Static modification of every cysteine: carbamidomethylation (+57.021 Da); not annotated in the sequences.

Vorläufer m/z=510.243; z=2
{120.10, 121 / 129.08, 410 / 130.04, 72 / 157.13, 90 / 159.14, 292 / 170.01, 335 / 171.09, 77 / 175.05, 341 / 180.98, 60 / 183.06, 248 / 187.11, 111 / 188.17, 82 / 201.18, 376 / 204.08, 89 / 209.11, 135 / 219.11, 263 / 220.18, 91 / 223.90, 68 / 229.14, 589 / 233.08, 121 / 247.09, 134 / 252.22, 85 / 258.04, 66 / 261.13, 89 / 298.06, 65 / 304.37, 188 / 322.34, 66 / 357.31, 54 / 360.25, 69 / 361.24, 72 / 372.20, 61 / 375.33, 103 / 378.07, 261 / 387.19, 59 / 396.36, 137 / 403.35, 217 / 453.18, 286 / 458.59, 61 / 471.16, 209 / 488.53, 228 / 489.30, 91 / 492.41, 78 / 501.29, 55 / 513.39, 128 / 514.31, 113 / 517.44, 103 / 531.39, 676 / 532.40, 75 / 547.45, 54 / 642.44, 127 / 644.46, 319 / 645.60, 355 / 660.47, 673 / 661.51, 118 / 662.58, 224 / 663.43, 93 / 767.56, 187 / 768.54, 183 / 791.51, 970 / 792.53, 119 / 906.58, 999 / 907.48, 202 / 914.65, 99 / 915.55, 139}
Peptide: IDMEQVER (0.99)
Formula: C41H70N12O16S
Share of listed intensity explained: 49%
Bonds covered: 7 of 7
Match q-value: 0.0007
Protein match: Serine hydroxymethyltransferase (glyA, A9VYW6)
Location: 166-173
Taxon: Methylorubrum extorquens
Measured neutral mass: 1018.471 Da
Stretches of unproven order: none
Peak labels: [(157.13, "y1-H2O+"), (175.05, "y1+"), (201.18, "a2+"), (229.14, "b2+"), (304.37, "y2+"), (360.25, "b3+"), (396.36, "y6++"), (403.35, "y3+"), (501.29, "p-H2O++"), (513.39, "y4-H2O+"), (531.39, "y4+"), (532.40, "y4+ iso1"), (642.44, "y5-H2O+"), (660.47, "y5+"), (661.51, "y5+ iso1"), (791.51, "y6+"), (792.53, "y6+ iso1"), (906.58, "y7+"), (907.48, "y7+ iso1")]

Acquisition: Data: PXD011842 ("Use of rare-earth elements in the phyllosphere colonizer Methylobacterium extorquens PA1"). Organism: Methylorubrum extorquens PA1. Experimental condition: strain: PA1; material: bacterial cells. Digestion: trypsin. For these measurements the instrument was Orbitrap Fusion and fragmentation was done by HCD. Low-resolution MS/MS; allow 0.5 m/z on fragment masses.